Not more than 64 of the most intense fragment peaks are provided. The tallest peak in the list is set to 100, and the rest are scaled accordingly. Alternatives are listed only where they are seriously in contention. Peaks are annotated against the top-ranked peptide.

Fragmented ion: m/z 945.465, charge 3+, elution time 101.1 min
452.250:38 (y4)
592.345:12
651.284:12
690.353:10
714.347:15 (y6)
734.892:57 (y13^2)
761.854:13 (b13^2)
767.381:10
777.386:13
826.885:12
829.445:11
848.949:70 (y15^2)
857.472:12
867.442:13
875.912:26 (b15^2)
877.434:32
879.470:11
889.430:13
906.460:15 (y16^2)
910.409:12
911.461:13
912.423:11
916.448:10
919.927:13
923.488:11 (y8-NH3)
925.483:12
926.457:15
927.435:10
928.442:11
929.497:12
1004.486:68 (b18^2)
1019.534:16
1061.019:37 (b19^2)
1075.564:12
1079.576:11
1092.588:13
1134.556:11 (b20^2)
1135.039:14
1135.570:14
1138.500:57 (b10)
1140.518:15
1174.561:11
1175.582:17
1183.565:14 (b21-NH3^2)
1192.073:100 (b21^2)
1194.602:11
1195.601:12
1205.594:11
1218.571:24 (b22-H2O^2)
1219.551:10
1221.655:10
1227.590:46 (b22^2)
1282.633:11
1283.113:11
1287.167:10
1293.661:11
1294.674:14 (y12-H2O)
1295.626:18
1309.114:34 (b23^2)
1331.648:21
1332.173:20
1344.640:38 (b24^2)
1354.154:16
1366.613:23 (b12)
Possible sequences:
1. RDYSESTAIDIDREVSGIIFDAYAK: 0.99
Modified residues: none
Molecular formula: C124H192N32O44
Share of listed intensity explained: 55%
Bond coverage: 12 of 24
Precursor neutral mass: 2833.373 Da

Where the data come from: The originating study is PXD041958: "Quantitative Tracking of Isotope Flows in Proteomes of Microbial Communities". Sample details: organism: acid mine drainage microbial community; material: biofilm; time: time point 0; setting: laboratory bioreactor, 40 °C, aerobic. Proteolysis: trypsin. Mass spectrometer: LTQ Orbitrap Velos. Fragmentation method: CID.